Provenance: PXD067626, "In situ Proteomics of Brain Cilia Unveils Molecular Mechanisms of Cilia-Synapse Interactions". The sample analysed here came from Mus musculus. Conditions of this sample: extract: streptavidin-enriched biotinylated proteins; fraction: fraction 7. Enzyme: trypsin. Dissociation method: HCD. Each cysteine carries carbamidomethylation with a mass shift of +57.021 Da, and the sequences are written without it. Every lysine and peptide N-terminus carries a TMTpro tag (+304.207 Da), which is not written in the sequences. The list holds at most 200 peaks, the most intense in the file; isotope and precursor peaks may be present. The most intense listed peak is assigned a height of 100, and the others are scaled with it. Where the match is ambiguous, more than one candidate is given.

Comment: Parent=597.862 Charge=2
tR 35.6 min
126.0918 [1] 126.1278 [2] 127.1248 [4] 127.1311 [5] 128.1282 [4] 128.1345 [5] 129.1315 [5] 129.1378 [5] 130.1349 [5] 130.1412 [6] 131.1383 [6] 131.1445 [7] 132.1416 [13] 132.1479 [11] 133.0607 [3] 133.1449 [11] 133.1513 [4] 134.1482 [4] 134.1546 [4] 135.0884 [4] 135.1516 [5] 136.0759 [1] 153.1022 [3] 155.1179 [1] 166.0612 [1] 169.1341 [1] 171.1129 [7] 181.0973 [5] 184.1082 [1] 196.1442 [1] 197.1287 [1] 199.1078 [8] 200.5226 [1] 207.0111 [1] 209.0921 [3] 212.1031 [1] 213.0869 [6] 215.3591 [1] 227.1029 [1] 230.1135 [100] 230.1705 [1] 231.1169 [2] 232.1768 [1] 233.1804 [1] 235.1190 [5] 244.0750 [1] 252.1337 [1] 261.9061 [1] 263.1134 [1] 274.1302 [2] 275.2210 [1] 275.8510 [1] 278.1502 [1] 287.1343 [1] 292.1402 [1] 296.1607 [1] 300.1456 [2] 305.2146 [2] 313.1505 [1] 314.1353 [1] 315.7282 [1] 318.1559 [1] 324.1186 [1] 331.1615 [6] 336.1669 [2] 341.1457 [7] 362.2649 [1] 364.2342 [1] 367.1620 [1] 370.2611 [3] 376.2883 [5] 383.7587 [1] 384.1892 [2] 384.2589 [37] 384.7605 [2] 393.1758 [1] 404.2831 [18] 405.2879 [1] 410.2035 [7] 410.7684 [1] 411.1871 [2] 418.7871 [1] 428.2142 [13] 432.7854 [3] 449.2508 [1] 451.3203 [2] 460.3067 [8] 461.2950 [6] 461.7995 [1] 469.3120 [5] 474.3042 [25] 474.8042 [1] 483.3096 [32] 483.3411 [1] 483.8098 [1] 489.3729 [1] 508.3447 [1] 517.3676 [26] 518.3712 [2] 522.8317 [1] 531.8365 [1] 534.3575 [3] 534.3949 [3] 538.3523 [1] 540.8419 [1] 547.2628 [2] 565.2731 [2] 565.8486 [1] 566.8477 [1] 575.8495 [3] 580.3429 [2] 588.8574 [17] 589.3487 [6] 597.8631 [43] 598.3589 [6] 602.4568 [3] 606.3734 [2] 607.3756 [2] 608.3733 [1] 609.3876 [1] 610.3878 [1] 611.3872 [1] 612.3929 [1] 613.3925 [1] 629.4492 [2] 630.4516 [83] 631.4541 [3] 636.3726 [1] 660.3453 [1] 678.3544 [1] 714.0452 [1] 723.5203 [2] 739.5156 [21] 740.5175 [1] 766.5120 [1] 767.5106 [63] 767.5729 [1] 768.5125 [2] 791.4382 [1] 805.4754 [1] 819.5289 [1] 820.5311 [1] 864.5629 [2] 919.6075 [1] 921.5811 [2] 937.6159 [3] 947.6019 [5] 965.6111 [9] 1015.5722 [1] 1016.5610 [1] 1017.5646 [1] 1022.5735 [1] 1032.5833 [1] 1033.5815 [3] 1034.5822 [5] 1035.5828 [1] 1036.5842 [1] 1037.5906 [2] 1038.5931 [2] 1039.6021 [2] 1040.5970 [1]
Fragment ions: 230.1135 (y2 +PN), 331.1615 (y3 +T), 428.2142 (y4 +P), 565.2731 (y5 +H), 678.3544 (y6 +L), 791.4382 (y7 +I), 404.2831 (b1 +V), 517.3676 (b2 +I), 630.4516 (b3 +L), 767.5106 (b4 +H), 384.2589 (b4++), 864.5629 (b5 +P), 432.7854 (b5++), 965.6111 (b6 +T), 483.3096 (b6++), 531.8365 (b7++ +P), 212.1031 (y2-H2O), 213.0869 (y2-NH3), 313.1505 (y3-H2O), 314.1353 (y3-NH3), 410.2035 (y4-H2O), 411.1871 (y4-NH3), 547.2628 (y5-H2O), 660.3453 (y6-H2O), 947.6019 (b6-H2O), 474.3042 (b6-H2O++), 522.8317 (b7-H2O++), 376.2883 (a1), 489.3729 (a2), 602.4568 (a3), 739.5156 (a4), 937.6159 (a6), 588.8574 (prec-H2O++), 589.3487 (prec-NH3++), 597.8631 (prec++), 171.1129 (internal PT-CO), 181.0973 (internal PT-H2O), 199.1078 (internal PT), 235.1190 (internal HP), 278.1502 (internal PTP-H2O), 296.1607 (internal PTP), 318.1559 (internal HPT-H2O), 336.1669 (internal HPT), 364.2342 (internal ILH), 449.2508 (internal LHPT), 305.2146 (intact tag), 126.1278 (reporter), 127.1248 (reporter), 127.1311 (reporter), 128.1282 (reporter), 128.1345 (reporter), 129.1315 (reporter), 129.1378 (reporter), 130.1349 (reporter), 130.1412 (reporter), 131.1383 (reporter), 131.1445 (reporter), 132.1416 (reporter), 132.1479 (reporter), 133.1449 (reporter), 133.1513 (reporter), 134.1482 (reporter), 134.1546 (reporter), 135.1516 (reporter), 231.1169 (y2 iso1), 384.7605 (b4++ iso1), 405.2879 (b1 iso1), 474.8042 (b6-H2O++ iso1), 483.8098 (b6++ iso1), 518.3712 (b2 iso1), 631.4541 (b3 iso1), 740.5175 (a4 iso1), 768.5125 (b4 iso1)
Candidate: VILHPTPN 0.99
Mods: only the fixed ones; Calculated monoisotopic mass: 1193.7093 Da; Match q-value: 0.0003; From protein: Calcium-dependent secretion activator 1 (Cadps, Q80TJ1); Neutral mass: 1193.709 Da; Order taken from the database: none